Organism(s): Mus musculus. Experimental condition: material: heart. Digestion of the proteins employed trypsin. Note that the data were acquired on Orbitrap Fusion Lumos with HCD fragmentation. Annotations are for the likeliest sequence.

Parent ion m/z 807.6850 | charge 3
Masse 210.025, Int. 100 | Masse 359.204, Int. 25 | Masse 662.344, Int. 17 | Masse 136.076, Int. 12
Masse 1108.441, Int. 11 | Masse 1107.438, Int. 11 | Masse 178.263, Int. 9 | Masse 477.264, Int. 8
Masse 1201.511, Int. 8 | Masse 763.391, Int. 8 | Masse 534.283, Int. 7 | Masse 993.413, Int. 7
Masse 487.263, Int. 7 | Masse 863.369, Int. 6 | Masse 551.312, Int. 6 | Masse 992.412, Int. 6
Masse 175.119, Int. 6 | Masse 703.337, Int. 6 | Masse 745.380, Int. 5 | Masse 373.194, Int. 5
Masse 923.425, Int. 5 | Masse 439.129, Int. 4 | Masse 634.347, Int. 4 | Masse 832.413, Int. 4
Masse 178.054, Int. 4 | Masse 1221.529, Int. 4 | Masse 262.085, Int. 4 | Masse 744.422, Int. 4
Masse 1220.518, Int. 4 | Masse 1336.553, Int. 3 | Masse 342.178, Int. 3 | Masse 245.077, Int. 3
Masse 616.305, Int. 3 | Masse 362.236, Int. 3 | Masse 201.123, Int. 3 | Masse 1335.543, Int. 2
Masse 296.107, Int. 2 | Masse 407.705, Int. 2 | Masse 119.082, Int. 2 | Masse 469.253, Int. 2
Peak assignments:
175.119	y1 +R
359.204	y3 +PS
487.263	y4 +Q
616.305	y5 +E
703.337	y6 +S
863.369	y7 +C[+57.0215]
992.412	y8 +E
1107.438	y9 +D
1220.518	y10 +I
1335.543	y11 +D
362.236	b1 +[+304.2071]-G
477.264	b2 +D
534.283	b3 +G
662.344	b4 +Q
763.391	b5 +T
923.425	b6 +C[+57.0215]
1201.511	b8 +YD
342.178	y3-17
469.253	y4-18
745.380	b5-18
634.347	a4
245.077	int. DE
262.085	int. TC[+57.0215]
439.129	int. C[+57.0215]YD
136.076	imm(Y)
993.413	y8 isotope
1108.441	y9 isotope
1221.529	y10 isotope
1336.553	y11 isotope
Call: [+304.2071]-GDGQTC[+57.0215]YDIDEC[+57.0215]SEQPSR (99%)
PTMs: a TMTpro tag on the N-terminus, carbamidomethylation on C6 and carbamidomethylation on C12 | Elemental formula: C90[13C]7H150N26[15N]2O40S2 | Calculated mass: 2420.0181 Da | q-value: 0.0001 | Protein: Nidogen-1 (Nid1, P10493) | Location: 701-718 | Protein's organism: Mus musculus | Measured neutral mass: 2420.033 Da | Order taken from the database: P16-S17